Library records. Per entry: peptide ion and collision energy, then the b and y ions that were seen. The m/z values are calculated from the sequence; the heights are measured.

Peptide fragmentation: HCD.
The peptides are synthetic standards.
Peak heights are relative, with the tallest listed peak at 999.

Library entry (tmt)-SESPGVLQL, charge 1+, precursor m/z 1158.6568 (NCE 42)
132.102/20 y1
260.160/30 y2
317.202/480 b1
446.245/999 b2
533.277/609 b3
630.330/60 b4
687.351/719 b5
786.419/180 b6
899.504/40 b7

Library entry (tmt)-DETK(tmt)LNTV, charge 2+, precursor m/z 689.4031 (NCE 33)
345.197/390 b1
466.776/310 b4²⁺
474.240/200 b2
523.318/500 b5²⁺
575.287/90 b3
580.340/999 b6²⁺
630.864/929 b7²⁺
803.519/90 y5
904.567/180 y6
932.545/50 b4
1033.609/230 y7

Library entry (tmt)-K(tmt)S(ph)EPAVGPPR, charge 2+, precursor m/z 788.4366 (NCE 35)
175.119/180 y1
272.172/50 y2
369.224/210 y3
426.246/320 y4
525.314/110 y5
587.428/340 b1
596.352/40 y6
693.404/999 y7
822.447/310 y8
1150.627/40 b6

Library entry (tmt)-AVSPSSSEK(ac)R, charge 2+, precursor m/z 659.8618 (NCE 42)
175.119/739 y1
301.207/999 b1
345.224/789 y2
400.276/669 b2
487.308/559 b3
671.393/80 b5
735.363/50 y6
758.425/100 b6
832.416/340 y7
845.457/90 b7
919.448/260 y8
974.499/160 b8
1018.516/230 y9

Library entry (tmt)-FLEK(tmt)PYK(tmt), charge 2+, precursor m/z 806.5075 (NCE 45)
376.276/420 y1
377.239/729 b1
490.323/390 b2
497.328/30 y4²⁺
539.339/140 y2
618.392/80 y6²⁺
619.365/569 b3
636.392/999 y3
976.623/120 b4
993.650/80 y4
1073.676/20 b5
1122.692/30 y5
1235.776/30 y6
1236.739/20 b6

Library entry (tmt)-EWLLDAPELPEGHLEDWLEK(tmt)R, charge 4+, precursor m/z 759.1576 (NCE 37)
175.119/70 y1
266.692/60 y2²⁺
331.213/20 y3²⁺
359.213/100 b1
480.795/220 y5²⁺
485.603/20 y9³⁺
504.610/30 y10³⁺
532.377/100 y2
538.309/40 y6²⁺
545.292/200 b2
547.625/20 y11³⁺
579.976/180 y12³⁺
602.830/60 y7²⁺
617.670/40 y13³⁺
658.376/470 b3
659.372/310 y8²⁺
661.419/20 y3
693.035/20 y15³⁺
727.901/100 y9²⁺
756.412/280 y10²⁺
771.460/170 b4
774.503/20 y4
820.933/140 y11²⁺
869.460/999 y12²⁺
886.487/719 b5
926.002/110 y13²⁺
957.524/529 b6
960.583/150 y5
990.523/50 y14²⁺
1039.049/80 y15²⁺
1054.577/10 b7
1074.568/10 y16²⁺
1075.610/60 y6
1183.620/180 b8
1188.624/20 y18²⁺
1204.652/50 y7
1296.704/30 b9
1317.736/30 y8

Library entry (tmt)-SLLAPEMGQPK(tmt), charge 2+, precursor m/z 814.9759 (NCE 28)
317.202/160 b1
376.276/30 y1
430.286/300 b2
473.328/829 y2
508.276/50 y7²⁺
543.370/589 b3
543.794/20 y8²⁺
601.387/30 y3
614.407/999 b4
658.409/120 y4
711.460/10 b5
789.449/110 y5
840.503/80 b6
918.492/20 y6
971.543/40 b7
1015.544/579 y7
1028.565/30 b8
1086.582/200 y8
1156.623/170 b9
1199.666/80 y9
1312.750/30 y10

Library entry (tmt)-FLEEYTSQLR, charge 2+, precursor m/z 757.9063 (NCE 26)
175.119/979 y1
288.203/120 y2
377.239/999 b1
416.262/70 y3
490.323/480 b2
503.294/120 y4
604.341/180 y5
619.365/589 b3
748.408/889 b4
767.405/559 y6

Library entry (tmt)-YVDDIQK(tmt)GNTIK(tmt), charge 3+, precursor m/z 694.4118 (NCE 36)
376.276/599 y1
393.234/390 b1
489.360/200 y2
492.302/210 b2
559.869/220 y6²⁺
590.407/130 y3
607.329/539 b3
623.898/240 y7²⁺
660.882/260 b7²⁺
680.440/999 y8²⁺
689.393/130 b8²⁺
704.450/110 y4
722.356/899 b4
737.953/629 y9²⁺
746.414/180 b9²⁺
761.472/430 y5
795.467/270 y10²⁺
796.938/210 b10²⁺
835.440/150 b5
845.001/420 y11²⁺
853.480/190 b11²⁺
1118.730/60 y6
1320.756/60 b7

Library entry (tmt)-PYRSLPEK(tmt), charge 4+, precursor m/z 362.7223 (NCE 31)
301.689/70 y3²⁺
323.697/150 b3²⁺
367.213/460 b4²⁺
376.276/649 y1
401.747/20 y5²⁺
423.755/999 b5²⁺
479.798/10 y6²⁺
490.286/20 b2
505.318/280 y2
602.371/50 y3

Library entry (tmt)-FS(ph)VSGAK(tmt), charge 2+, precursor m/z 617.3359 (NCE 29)
376.276/270 y1
377.239/450 b1
447.313/70 y2
504.334/400 y3
544.237/340 b2
591.366/999 y4
643.305/130 b3
690.435/849 y5
787.359/50 b5
857.433/90 y6
858.396/120 b6

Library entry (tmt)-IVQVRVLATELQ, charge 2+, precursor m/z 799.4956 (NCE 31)
147.076/250 y1
260.160/160 y2
343.254/230 b1
389.203/20 y3
442.323/90 b2
462.813/20 b6²⁺
490.251/20 y4
519.355/50 b7²⁺
554.874/50 b8²⁺
570.381/60 b3
605.398/180 b9²⁺
669.919/709 b10²⁺
674.372/10 y6
726.461/999 b11²⁺
825.551/10 b5
929.541/40 y8
1028.610/30 y9
1037.703/40 b7
1108.740/30 b8
1156.668/70 y10
1209.788/50 b9
1255.737/170 y11
1338.831/90 b10
1451.915/70 b11

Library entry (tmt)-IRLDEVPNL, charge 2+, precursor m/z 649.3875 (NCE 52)
132.102/30 y1
246.145/80 y2
343.198/30 y3
343.254/140 b1
364.237/999 b4²⁺
428.758/120 b5²⁺
499.355/90 b2
612.439/30 b3
727.466/360 b4
856.509/80 b5

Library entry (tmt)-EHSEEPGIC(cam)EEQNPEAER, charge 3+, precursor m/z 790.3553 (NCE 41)
175.119/470 y1
248.639/180 b2²⁺
292.156/230 b3²⁺
301.151/50 y5²⁺
304.162/90 y2
356.677/360 b4²⁺
358.172/80 y6²⁺
359.213/450 b1
375.199/360 y3
421.198/639 b5²⁺
469.724/260 b6²⁺
496.272/619 b2
498.235/290 b7²⁺
504.241/90 y4
554.777/30 b8²⁺
583.304/360 b3
601.294/799 y5
634.793/10 b9²⁺
699.314/30 b10²⁺
712.346/699 b4
715.337/290 y6
841.389/999 b5
843.396/290 y7
937.397/30 y16²⁺
938.442/70 b6
972.438/290 y8
995.463/310 b7
1101.481/240 y9
1108.547/80 b8
1261.511/370 y10
1374.595/30 y11
1431.617/70 y12
1528.670/40 y13